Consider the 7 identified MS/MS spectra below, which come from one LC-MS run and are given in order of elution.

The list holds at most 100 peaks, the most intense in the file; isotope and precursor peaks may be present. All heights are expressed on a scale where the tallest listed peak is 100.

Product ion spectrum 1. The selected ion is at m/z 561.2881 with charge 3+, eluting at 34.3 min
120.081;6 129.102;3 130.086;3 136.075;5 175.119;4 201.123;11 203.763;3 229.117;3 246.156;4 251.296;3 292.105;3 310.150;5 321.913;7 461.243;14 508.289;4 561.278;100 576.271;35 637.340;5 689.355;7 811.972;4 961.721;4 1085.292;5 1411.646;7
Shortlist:
  VETAHVVEQIDANTR (confidence 90%)
Modifications: none
Calculated monoisotopic mass: 1680.8431 Da
Intensity explained: 35%
Neutral mass: 1680.842 Da
Ions assigned: 175.119 is y1; 201.123 is a2; 229.117 is b2; 310.150 is internal TAH; 461.243 is y4; 576.271 is y5; 637.340 is b6; 689.355 is y6

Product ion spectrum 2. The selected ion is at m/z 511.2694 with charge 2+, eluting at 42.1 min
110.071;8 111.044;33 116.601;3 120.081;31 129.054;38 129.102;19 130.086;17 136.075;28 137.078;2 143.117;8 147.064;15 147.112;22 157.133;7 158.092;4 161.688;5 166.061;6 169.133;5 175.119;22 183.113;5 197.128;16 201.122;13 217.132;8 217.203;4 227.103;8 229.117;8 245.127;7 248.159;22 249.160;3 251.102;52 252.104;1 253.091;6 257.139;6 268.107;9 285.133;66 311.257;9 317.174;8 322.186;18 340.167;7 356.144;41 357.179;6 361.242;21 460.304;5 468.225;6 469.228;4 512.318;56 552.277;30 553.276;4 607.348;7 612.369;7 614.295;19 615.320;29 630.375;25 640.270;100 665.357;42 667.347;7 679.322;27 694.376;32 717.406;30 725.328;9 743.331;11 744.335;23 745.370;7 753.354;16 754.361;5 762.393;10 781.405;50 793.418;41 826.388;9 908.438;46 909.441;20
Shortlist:
  IDQLTEFR (confidence 99%)
Modifications: none
Calculated monoisotopic mass: 1020.5240 Da
Intensity explained: 22%
Neutral mass: 1020.524 Da
Ions assigned: 120.081 is immonium F; 158.092 is y1-NH3; 175.119 is y1; 201.122 is a2; 229.117 is b2; 322.186 is y2; 357.179 is b3; 552.277 is y4; 553.276 is y4 13C; 665.357 is y5; 793.418 is y6; 908.438 is y7; 909.441 is y7 13C
Another precursor seems to contribute: FHPEEISSM(+15.99)VLTK (3+, m/z 511.93): 147.112 is y1; 248.159 is y2; 285.133 is b2; 361.242 is y3; 607.348 is y5; 640.270 is b5; 694.376 is y6; 753.354 is b6; 781.405 is y7

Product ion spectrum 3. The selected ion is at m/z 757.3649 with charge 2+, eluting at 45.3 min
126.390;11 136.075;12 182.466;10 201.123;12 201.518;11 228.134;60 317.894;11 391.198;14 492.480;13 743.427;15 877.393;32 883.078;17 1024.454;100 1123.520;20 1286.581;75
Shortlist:
  VQYVFC(+57.02)TGNVGNR (confidence 90%)
Modifications: carbamidomethylation on C6
Calculated monoisotopic mass: 1512.7143 Da
Intensity explained: 76%
Neutral mass: 1512.715 Da
Ions assigned: 136.075 is immonium Y; 228.134 is b2; 391.198 is b3; 877.393 is y8; 1024.454 is y9; 1123.520 is y10; 1286.581 is y11

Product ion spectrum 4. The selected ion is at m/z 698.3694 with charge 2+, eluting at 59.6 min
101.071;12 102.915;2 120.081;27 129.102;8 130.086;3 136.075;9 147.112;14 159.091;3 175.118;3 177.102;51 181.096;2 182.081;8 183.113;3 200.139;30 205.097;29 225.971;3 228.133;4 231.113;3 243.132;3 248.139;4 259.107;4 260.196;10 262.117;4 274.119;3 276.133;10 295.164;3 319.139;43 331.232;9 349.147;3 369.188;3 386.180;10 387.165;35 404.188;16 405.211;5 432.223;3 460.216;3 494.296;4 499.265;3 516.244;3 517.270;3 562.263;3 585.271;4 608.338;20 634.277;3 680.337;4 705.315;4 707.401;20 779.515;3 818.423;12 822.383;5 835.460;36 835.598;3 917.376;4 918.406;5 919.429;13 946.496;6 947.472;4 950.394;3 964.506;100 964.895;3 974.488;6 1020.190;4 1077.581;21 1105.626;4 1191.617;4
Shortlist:
  GFNIEQVNYAIK (confidence 99%)
Modifications: none
Calculated monoisotopic mass: 1394.7194 Da
Intensity explained: 69%
Neutral mass: 1394.724 Da
Ions assigned: 101.071 is immonium Q; 120.081 is immonium F; 129.102 is y1-H2O; 130.086 is y1-NH3; 136.075 is immonium Y; 147.112 is y1; 177.102 is a2; 200.139 is internal NI-CO; 205.097 is b2; 228.133 is internal NI; 243.132 is internal IE; 260.196 is y2; 262.117 is internal FN; 319.139 is b3; 331.232 is y3; 349.147 is internal NYA; 432.223 is b4; 494.296 is y4; 608.338 is y5; 707.401 is y6; 835.460 is y7; 946.496 is y8-H2O; 947.472 is y8-NH3; 964.506 is y8; 1077.581 is y9; 1191.617 is y10

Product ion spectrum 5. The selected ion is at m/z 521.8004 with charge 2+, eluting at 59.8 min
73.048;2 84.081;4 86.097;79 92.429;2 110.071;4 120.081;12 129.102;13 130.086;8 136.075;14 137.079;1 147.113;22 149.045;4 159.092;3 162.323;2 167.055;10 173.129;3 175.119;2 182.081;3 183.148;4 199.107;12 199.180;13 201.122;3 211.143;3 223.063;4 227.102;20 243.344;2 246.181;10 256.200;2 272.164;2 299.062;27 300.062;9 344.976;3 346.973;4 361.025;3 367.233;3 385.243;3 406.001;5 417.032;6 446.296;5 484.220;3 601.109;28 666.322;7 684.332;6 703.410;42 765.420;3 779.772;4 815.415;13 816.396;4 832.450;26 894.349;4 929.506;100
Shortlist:
  IPEWASIVK (confidence 99%)
Modifications: none
Calculated monoisotopic mass: 1041.5859 Da
Intensity explained: 65%
Neutral mass: 1041.586 Da
Ions assigned: 84.081 is immonium K-NH3; 86.097 is immonium L/I; 129.102 is y1-H2O; 130.086 is y1-NH3; 147.113 is y1; 159.092 is immonium W; 173.129 is internal SI-CO; 183.148 is a2; 199.107 is internal PE-CO; 201.122 is internal SI; 211.143 is b2; 227.102 is internal PE; 246.181 is y2; 446.296 is y4; 484.220 is internal PEWA; 666.322 is b6-H2O; 684.332 is b6; 703.410 is y6; 832.450 is y7; 929.506 is y8

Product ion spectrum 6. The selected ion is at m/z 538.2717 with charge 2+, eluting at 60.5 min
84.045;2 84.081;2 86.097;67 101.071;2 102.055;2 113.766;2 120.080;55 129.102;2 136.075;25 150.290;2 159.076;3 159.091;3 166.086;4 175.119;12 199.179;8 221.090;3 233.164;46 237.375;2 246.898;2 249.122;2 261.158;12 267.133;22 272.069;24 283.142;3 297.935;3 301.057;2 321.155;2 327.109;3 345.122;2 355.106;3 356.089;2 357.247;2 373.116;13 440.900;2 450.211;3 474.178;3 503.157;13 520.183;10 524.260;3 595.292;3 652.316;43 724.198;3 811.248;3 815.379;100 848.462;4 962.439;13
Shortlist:
  LFYGAWYR (confidence 99%)
Modifications: none
Calculated monoisotopic mass: 1074.5287 Da
Intensity explained: 71%
Neutral mass: 1074.529 Da
Ions assigned: 86.097 is immonium L/I; 120.080 is immonium F; 136.075 is immonium Y; 159.091 is immonium W; 175.119 is y1; 221.090 is internal YG; 233.164 is a2; 261.158 is b2; 321.155 is y2-NH3; 524.260 is y3; 595.292 is y4; 652.316 is y5; 815.379 is y6; 962.439 is y7

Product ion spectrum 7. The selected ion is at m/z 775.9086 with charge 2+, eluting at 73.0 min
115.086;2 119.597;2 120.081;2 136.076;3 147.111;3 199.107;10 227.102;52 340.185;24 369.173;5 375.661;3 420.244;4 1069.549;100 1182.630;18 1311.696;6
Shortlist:
  AAPELPEYLFATTK (confidence 90%)
Modifications: none
Calculated monoisotopic mass: 1549.8028 Da
Intensity explained: 98%
Neutral mass: 1549.803 Da
Ions assigned: 115.086 is a2; 120.081 is immonium F; 136.076 is immonium Y; 147.111 is y1; 199.107 is internal PE-CO; 227.102 is internal PE; 340.185 is internal PEL; 369.173 is b4; 420.244 is y4; 1069.549 is y9; 1182.630 is y10; 1311.696 is y11

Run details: Species sampled: Paramecium tetraurelia. The peptides come from proteins digested with trypsin. The instrument was timsTOF Pro 2.